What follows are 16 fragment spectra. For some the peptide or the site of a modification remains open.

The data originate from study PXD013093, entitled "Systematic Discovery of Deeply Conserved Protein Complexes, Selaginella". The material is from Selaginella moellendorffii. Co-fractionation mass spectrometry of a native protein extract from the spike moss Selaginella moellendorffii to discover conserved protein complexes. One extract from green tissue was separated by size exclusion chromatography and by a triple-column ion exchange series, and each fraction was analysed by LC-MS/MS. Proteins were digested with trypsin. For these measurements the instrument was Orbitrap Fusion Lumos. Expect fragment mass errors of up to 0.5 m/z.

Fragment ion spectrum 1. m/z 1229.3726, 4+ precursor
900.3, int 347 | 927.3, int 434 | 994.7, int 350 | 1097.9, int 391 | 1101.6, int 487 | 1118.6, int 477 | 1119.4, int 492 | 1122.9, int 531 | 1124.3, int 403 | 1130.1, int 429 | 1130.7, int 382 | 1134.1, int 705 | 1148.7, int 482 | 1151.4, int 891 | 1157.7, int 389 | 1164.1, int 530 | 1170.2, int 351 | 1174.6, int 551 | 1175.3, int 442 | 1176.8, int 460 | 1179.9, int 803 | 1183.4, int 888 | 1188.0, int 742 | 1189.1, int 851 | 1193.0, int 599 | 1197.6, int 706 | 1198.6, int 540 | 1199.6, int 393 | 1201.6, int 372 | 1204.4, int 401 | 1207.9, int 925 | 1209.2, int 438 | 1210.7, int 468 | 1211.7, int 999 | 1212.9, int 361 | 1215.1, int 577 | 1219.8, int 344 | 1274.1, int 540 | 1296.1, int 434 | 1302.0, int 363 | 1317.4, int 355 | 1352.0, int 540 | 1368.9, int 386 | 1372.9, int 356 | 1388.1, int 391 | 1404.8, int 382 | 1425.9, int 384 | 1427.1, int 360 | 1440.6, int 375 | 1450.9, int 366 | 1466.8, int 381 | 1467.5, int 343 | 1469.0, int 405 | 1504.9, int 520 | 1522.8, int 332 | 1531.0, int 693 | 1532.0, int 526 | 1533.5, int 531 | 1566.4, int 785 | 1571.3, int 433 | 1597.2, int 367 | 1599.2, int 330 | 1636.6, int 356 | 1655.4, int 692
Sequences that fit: unidentified

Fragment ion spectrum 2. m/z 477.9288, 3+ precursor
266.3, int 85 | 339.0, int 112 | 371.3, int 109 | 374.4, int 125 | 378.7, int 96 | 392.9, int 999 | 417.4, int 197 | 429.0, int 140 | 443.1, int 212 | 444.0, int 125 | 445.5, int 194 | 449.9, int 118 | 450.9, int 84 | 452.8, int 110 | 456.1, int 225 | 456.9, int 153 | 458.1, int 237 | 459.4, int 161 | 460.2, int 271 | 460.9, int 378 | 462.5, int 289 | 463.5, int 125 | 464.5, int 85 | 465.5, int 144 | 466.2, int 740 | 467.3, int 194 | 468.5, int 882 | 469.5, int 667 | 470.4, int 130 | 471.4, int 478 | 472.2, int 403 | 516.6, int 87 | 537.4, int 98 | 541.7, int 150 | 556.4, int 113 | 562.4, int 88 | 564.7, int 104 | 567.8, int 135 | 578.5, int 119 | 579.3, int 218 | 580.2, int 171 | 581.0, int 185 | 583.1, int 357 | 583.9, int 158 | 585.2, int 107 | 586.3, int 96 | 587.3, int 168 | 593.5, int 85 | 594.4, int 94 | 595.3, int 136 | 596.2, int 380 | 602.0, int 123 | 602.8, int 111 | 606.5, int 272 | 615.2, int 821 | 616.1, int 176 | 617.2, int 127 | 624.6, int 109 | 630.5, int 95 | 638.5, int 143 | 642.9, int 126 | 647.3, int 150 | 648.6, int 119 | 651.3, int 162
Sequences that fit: no reliable match

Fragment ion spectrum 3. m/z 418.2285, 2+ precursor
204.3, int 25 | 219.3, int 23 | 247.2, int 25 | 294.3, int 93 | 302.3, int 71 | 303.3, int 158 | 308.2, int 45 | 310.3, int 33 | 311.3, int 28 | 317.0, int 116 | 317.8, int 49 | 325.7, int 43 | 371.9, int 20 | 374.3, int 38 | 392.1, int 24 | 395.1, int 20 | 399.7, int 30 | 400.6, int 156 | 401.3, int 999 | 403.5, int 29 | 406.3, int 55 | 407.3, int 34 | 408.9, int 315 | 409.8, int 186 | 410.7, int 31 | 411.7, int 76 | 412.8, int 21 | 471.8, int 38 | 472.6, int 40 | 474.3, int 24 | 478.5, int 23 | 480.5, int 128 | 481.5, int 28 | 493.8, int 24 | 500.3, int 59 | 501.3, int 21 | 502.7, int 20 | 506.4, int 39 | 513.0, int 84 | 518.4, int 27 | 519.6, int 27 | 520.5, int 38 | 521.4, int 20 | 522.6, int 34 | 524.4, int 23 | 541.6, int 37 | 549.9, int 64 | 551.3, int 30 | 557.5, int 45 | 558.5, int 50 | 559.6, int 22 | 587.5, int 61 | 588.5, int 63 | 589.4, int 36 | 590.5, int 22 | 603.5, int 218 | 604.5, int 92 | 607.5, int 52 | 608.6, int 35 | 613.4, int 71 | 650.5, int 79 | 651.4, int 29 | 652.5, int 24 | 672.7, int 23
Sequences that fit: unidentified

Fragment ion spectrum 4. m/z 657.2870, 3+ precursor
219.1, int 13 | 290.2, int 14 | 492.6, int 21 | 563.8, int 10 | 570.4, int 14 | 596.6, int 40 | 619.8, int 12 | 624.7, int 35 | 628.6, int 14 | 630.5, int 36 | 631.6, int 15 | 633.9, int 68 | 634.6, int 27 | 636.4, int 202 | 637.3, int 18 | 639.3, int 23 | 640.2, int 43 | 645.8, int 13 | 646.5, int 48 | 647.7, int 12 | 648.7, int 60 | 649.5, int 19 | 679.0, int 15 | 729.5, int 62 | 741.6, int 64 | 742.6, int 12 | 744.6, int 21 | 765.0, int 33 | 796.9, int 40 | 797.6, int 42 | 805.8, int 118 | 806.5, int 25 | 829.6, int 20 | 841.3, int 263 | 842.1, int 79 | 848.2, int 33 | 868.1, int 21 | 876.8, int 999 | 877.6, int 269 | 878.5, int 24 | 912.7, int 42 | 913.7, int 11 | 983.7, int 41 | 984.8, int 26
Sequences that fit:
* AM(+15.99)AAQNEFEAQDDKEEK, high, 99%
Intensity explained: 48%
Bond coverage: 4 of 16
Marked peaks: 876.8: y15(2+) | 841.3: y14(2+) | 805.8: y13(2+) | 741.6: y12(2+)

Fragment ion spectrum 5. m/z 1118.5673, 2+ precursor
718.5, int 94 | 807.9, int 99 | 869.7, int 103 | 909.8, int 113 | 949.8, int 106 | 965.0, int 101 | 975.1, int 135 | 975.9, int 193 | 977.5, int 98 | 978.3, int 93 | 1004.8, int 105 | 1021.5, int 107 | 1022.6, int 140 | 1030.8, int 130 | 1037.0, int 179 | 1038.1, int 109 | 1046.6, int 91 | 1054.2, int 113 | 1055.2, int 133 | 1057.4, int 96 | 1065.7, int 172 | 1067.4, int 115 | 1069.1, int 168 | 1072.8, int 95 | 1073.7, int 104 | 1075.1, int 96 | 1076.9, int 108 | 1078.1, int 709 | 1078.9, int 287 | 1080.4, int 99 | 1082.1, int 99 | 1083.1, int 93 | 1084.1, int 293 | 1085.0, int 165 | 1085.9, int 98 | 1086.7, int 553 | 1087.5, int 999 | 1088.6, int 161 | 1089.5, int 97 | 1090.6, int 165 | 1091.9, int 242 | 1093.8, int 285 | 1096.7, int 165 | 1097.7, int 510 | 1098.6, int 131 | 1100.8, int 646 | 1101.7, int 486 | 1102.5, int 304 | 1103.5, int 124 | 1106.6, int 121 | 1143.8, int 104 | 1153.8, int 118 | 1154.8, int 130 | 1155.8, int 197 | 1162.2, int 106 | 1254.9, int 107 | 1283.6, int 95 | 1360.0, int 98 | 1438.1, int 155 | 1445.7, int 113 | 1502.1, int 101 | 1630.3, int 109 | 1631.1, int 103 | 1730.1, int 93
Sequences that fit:
* EHQIVEFFLGSALKDEVM(+15.99)K, fairly high, 90%
Intensity explained: 2%
Bond coverage: 1 of 18
Marked peaks: 1054.2: y18(2+) | 718.5: b6-H2O

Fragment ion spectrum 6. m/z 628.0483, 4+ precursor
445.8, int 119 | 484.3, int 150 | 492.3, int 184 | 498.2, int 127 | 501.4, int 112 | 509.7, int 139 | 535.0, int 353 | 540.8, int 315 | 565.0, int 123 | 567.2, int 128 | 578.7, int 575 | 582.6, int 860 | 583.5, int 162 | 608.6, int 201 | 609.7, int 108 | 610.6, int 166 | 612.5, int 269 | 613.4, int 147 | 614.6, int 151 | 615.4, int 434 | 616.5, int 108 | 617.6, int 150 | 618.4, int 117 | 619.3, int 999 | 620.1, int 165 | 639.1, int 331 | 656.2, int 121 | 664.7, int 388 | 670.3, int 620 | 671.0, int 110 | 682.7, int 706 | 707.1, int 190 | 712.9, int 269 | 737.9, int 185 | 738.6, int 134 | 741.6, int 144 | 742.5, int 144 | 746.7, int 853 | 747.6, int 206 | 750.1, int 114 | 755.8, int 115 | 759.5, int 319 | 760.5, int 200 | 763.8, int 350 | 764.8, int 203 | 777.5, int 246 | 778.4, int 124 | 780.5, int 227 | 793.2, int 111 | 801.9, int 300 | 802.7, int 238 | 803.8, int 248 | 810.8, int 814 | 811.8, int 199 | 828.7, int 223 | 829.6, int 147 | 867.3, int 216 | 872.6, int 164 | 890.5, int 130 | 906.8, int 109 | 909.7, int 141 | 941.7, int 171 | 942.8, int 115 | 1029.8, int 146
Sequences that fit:
* EDEQQFLQQSLGESQDKEDKK, high, 99%
Intensity explained: 33%
Bond coverage: 7 of 20
Marked peaks: 582.6: y10(2+) | 746.7: y13(2+) | 810.8: y14(2+) or b14(2+) | 682.7: y12(2+) | 670.3: y17(3+) | 578.7: y15(3+) | 639.1: y11(2+) | 540.8: y14(3+) | 617.6: b10(2+) | 890.5: y7 or b7

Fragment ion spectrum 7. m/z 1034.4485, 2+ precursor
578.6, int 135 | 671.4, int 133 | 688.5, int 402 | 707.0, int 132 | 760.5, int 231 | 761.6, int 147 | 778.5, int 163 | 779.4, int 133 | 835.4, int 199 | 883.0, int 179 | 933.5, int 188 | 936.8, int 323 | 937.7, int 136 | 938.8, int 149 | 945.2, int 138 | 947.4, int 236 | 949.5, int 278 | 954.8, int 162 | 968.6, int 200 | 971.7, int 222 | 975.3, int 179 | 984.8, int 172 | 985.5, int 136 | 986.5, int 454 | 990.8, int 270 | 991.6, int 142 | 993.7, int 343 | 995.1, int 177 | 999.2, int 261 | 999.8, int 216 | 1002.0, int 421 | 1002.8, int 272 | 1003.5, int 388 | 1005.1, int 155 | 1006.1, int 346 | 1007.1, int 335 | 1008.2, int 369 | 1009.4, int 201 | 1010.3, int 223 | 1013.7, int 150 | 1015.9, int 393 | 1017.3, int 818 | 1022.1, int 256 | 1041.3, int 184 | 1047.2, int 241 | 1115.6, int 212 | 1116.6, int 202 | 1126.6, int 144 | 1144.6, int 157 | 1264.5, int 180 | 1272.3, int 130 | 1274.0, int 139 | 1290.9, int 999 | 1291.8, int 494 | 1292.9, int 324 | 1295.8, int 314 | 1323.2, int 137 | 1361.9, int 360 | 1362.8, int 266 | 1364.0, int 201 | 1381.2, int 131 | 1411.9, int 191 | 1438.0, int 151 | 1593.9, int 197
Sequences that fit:
* SM(+15.99)LETEAPQETM(+15.99)PDTEAR, fairly high, 90%
Intensity explained: 26%
Bond coverage: 7 of 17
Marked peaks: 1290.9: y11 | 1291.8: y11 iso1 | 688.5: y6 | 1003.5: b9 | 1361.9: y12 | 936.8: y8 | 760.5: b7-H2O | 1115.6: b10-NH3 | 835.4: y7 | 778.5: b7 | 761.6: b7-H2O iso1 | 937.7: y8 iso1 | 578.6: b5

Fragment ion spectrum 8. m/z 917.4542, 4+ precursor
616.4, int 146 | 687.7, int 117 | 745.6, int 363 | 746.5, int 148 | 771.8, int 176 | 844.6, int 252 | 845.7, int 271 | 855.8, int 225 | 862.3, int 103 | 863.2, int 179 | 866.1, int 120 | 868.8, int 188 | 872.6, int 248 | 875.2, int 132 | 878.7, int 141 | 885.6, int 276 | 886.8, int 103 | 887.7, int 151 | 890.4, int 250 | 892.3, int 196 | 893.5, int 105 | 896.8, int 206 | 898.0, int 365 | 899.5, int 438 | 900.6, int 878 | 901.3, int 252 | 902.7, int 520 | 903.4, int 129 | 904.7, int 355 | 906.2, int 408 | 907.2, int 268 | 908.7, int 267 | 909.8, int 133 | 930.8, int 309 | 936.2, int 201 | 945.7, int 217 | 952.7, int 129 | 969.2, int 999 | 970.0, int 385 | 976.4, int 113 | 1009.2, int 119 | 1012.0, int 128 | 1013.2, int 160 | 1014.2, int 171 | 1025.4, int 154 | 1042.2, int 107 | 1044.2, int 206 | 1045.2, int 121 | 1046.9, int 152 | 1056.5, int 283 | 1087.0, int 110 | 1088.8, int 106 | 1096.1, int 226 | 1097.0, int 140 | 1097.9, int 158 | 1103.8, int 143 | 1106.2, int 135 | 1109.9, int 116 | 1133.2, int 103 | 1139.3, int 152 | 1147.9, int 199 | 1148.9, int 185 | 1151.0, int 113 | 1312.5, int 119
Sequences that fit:
* ALGTPETTTVEEPAEAEKPALGTPETTTVEDPAEGK, fairly high, 90%
Intensity explained: 12%
Bond coverage: 6 of 35
Marked peaks: 745.6: y7 | 844.6: y8 | 872.6: b9 | 945.7: y9 | 1147.9: b23(2+) or y11 | 1046.9: y10 | 746.5: y7 iso1 | 616.4: y6

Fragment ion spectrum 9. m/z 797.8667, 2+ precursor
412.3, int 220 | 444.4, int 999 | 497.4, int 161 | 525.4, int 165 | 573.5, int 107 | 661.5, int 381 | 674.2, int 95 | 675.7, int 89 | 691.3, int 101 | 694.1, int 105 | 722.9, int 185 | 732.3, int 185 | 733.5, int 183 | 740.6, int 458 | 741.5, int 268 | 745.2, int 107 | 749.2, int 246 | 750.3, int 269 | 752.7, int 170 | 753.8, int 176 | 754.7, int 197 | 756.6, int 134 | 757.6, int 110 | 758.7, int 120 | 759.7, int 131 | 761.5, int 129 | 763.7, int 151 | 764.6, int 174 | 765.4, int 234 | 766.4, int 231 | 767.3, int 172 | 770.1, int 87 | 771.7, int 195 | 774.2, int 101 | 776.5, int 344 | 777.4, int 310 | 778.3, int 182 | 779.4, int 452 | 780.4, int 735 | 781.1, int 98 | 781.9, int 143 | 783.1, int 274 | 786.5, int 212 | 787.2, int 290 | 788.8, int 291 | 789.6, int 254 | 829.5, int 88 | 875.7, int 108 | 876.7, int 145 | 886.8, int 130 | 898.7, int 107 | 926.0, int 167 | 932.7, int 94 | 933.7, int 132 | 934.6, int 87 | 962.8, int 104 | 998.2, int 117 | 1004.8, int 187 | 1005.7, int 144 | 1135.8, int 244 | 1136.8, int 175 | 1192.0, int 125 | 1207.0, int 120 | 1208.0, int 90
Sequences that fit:
* DGSEAMEVDSAVEKK, high, 99%
Intensity explained: 17%
Bond coverage: 6 of 14
Marked peaks: 740.6: y14(2+) | 661.5: y6 | 776.5: y7 | 1135.8: y10 | 1004.8: y9 | 1136.8: y10 iso1 | 1005.7: y9 iso1 | 875.7: y8 | 573.5: b6-H2O

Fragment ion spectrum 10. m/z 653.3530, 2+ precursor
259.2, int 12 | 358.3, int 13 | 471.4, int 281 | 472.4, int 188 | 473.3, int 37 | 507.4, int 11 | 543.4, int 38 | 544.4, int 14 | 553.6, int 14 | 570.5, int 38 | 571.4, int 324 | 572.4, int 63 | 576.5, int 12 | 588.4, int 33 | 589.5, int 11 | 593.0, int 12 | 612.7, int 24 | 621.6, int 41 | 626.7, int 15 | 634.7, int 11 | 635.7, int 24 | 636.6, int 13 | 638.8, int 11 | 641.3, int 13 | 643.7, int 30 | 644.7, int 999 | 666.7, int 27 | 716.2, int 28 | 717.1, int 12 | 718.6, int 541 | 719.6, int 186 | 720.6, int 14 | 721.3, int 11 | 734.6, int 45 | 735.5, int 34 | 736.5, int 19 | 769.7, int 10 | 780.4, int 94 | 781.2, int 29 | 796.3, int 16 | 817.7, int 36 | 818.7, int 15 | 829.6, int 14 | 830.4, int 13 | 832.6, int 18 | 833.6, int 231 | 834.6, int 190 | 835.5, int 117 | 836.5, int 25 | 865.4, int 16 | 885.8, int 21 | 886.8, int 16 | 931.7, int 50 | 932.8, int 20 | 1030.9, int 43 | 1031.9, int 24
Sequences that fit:
* QM(+15.99)VNVPSFLVR, high, 99%
Intensity explained: 64%
Bond coverage: 5 of 10
Marked peaks: 644.7: p-H2O(2+) | 718.6: y6 | 571.4: b5-NH3 | 471.4: b4-H2O | 719.6: y6 iso1 | 572.4: b5-NH3 iso1 | 931.7: y8 | 1030.9: y9 | 621.6: y5 | 570.5: b5-H2O | 817.7: y7 | 588.4: b5 | 1031.9: y9 iso1 | 932.8: y8 iso1 | 818.7: y7 iso1 | 589.5: b5 iso1

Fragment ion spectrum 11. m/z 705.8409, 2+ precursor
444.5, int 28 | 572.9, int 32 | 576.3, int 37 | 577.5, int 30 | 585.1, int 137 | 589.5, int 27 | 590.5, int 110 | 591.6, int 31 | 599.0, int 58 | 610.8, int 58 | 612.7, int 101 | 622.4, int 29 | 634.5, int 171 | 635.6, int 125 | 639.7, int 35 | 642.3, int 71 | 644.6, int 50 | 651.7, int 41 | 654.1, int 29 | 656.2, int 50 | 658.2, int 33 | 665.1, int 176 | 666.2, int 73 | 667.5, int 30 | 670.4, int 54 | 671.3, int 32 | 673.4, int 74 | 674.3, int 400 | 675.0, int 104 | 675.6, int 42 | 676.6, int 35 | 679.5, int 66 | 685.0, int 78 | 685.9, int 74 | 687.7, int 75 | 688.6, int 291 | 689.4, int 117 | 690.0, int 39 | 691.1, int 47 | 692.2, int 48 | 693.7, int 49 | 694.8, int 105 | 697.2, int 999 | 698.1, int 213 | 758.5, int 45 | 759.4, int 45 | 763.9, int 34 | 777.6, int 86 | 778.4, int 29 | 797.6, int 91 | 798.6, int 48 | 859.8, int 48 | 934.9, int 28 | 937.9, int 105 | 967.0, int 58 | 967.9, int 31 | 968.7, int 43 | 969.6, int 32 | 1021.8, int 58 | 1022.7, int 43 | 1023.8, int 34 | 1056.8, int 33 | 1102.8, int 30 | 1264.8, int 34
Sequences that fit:
* EIM(+15.99)SHYPLNYK, high, 98%
Intensity explained: 29%
Bond coverage: 3 of 10
Marked peaks: 697.2: p-H2O(2+) | 634.5: y5 | 585.1: y9(2+) | 797.6: y6 | 777.6: b6 | 798.6: y6 iso1 | 778.4: b6 iso1

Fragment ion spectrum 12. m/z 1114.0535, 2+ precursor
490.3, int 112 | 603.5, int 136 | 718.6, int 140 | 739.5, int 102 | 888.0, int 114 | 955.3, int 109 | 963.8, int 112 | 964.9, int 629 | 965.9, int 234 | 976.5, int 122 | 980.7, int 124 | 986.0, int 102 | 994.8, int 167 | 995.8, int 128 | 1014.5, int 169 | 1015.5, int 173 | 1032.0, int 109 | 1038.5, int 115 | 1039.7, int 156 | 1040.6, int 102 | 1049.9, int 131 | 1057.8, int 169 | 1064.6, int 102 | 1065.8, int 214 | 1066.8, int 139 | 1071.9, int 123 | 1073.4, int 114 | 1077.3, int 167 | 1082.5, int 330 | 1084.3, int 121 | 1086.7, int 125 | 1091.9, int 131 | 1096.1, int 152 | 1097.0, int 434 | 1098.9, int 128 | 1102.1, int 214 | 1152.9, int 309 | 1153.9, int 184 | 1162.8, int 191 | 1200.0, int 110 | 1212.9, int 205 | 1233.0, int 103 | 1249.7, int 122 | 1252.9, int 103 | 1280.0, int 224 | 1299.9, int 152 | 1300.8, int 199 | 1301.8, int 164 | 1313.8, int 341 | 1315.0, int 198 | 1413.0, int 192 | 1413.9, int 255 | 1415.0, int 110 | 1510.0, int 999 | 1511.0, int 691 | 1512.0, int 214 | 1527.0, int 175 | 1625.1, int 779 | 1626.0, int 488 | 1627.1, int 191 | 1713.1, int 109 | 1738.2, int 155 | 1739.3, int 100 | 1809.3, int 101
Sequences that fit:
* LYAAAIDPVTFAM(+15.99)DQTQIDK, high, 99%
Intensity explained: 43%
Bond coverage: 10 of 19
Marked peaks: 1510.0: y13 | 1625.1: y14 | 1511.0: y13 iso1 | 1626.0: y14 iso1 | 1313.8: y11 | 1065.8: y9 | 1212.9: y10 | 1315.0: y11 iso1 | 1413.0: y12 | 1162.8: b11 | 1057.8: y19(2+) | 994.8: y8 | 1738.2: y15 | 718.6: b7 | 1066.8: y9 iso1 | 603.5: b6 | 995.8: y8 iso1 | 490.3: b5 | 1809.3: y16 | 1739.3: y15 iso1

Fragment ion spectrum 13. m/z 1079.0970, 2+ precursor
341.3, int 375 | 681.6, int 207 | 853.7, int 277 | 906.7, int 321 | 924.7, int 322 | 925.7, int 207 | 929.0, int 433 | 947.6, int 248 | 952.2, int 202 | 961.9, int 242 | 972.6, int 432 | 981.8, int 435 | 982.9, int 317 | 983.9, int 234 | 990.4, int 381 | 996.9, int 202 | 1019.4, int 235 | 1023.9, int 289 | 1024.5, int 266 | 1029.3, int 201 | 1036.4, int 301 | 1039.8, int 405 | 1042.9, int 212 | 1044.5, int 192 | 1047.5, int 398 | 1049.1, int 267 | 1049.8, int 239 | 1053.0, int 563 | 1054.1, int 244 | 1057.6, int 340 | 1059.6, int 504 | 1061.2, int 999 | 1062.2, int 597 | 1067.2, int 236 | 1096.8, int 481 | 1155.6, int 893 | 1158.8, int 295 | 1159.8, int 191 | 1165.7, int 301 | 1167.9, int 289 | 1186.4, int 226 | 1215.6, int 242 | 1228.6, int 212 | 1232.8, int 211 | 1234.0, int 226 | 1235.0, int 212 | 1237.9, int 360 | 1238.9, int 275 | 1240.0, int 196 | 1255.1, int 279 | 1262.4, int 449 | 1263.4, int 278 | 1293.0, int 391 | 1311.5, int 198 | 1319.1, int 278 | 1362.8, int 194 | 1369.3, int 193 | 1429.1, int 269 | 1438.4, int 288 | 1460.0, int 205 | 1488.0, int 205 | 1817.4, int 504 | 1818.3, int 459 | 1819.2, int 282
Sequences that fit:
* ETAYEVLLASVGATAGLVAPPK, fairly high, 90%
Intensity explained: 23%
Bond coverage: 6 of 21
Marked peaks: 1059.6: b10-H2O | 981.8: y11 | 972.6: b9-H2O | 990.4: b9 | 341.3: y3 | 924.7: y10 | 982.9: y11 iso1 | 1158.8: b11-H2O | 1167.9: y13 | 853.7: y9 | 1234.0: b12 | 1235.0: b12 iso1 | 681.6: y7 | 925.7: y10 iso1 | 1159.8: b11-H2O iso1

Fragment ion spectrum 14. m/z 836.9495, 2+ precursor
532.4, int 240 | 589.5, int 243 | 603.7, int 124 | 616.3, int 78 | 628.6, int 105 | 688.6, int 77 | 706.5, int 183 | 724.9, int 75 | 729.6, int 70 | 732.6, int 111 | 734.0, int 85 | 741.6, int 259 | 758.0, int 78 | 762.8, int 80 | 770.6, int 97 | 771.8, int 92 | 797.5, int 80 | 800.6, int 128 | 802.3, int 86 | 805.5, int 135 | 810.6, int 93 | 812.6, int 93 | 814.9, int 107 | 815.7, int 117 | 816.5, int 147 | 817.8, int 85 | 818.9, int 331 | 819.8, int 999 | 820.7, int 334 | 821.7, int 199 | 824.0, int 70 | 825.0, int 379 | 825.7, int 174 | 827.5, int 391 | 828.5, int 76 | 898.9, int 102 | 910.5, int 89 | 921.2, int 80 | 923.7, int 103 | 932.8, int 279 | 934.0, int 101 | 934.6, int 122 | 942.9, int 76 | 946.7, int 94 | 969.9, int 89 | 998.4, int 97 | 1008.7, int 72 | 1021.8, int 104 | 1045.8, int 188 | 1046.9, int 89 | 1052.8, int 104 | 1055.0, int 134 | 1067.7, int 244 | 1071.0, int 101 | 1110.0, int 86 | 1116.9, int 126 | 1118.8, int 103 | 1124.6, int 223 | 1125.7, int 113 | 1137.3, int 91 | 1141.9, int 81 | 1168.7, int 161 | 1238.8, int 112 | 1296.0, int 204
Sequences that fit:
* AGWELALVTEASNLAK, fairly high, 90%
Intensity explained: 24%
Bond coverage: 6 of 15
Marked peaks: 827.5: p-H2O(2+) | 932.8: y9 | 741.6: b7 | 532.4: y5 | 1045.8: y10 | 1116.9: y11 | 603.7: y6 | 815.7: y8-H2O | 732.6: y7 | 628.6: b6 | 1052.8: b10-H2O | 923.7: b9-H2O | 1046.9: y10 iso1 | 1141.9: b11

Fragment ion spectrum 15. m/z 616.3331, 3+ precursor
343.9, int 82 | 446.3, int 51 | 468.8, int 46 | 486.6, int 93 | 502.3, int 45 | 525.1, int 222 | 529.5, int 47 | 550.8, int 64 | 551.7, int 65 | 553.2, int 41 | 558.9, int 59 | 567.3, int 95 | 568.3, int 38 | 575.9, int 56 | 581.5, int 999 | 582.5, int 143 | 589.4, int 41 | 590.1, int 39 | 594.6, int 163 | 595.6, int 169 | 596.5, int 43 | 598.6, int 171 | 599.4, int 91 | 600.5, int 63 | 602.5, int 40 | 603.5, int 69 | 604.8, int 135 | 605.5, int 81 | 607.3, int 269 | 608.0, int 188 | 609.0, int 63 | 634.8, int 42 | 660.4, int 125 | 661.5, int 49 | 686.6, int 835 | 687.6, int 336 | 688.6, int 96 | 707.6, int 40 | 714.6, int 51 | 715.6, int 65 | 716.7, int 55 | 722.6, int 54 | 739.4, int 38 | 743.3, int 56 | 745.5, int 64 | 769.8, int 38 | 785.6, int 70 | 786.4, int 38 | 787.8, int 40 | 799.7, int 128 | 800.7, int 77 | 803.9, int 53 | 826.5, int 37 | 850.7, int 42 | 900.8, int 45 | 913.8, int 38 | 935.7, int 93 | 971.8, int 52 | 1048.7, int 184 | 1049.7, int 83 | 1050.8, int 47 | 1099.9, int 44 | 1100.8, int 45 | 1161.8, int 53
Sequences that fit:
* WAM(+15.99)VGVAGM(+15.99)LIPEVLTK, fairly high, 90%
Intensity explained: 49%
Bond coverage: 4 of 16
Marked peaks: 581.5: b11(2+) | 686.6: y6 | 687.6: y6 iso1 | 525.1: b10(2+) | 1048.7: b10 | 594.6: y11(2+) | 799.7: y7 | 660.4: b6 | 935.7: b9 | 1049.7: b10 iso1 | 343.9: y6(2+) | 1161.8: b11 | 661.5: b6 iso1

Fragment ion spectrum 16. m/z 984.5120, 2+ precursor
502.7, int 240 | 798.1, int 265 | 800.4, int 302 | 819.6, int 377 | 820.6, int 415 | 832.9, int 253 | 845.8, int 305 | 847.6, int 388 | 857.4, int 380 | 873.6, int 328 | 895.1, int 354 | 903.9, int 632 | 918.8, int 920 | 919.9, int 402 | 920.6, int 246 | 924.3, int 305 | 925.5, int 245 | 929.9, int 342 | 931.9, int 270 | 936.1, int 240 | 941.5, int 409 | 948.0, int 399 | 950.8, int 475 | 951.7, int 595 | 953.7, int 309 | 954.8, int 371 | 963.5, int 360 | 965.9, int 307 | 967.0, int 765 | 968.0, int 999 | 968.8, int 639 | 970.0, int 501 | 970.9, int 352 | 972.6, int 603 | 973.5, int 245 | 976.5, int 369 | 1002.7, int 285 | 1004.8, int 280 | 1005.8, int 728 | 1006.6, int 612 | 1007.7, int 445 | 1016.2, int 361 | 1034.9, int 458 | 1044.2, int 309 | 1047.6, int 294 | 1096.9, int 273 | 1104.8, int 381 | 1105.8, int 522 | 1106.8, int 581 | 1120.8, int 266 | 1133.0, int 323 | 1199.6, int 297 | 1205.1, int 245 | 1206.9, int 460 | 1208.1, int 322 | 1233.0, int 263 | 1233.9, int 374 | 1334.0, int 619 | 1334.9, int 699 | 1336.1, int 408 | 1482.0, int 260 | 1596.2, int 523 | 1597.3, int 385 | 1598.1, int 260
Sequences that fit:
* YPLNFTQVSVMADEILK, high, 99%
Intensity explained: 17%
Bond coverage: 8 of 16
Marked peaks: 918.8: y8 | 1005.8: y9 | 1334.0: y12 | 919.9: y8 iso1 | 1104.8: y10 | 819.6: y7 | 963.5: b8 | 798.1: y14(2+) | 1233.0: y11 | 502.7: y4